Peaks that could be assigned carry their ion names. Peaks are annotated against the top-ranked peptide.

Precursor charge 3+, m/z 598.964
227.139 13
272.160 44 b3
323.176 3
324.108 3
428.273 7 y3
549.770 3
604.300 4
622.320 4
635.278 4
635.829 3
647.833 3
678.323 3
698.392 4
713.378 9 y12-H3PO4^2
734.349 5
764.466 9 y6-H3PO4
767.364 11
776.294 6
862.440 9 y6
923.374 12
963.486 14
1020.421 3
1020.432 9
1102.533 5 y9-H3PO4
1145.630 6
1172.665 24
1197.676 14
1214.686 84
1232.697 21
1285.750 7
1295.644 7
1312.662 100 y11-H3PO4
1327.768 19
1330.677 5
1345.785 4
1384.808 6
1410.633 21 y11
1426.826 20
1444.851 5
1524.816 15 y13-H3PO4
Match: TAVIPINGS(ph)PRT(ph)PRR - highly likely, 90%
Mods: phosphorylation on S9 and phosphorylation on T12 | Backbone bonds with an ion: 4 of 14 | Source protein: Retinoblastoma-associated protein (RB1, P06400) | Location: 241-255 | Species: Homo sapiens | Precursor neutral mass: 1793.870 Da

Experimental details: Sample source (organism): Homo sapiens. Enzyme used for proteolysis: trypsin. Instrument used: Q Exactive HF-X. Peaks come from MaxQuant's processed lists, in which most multiply charged fragments are given as 1+.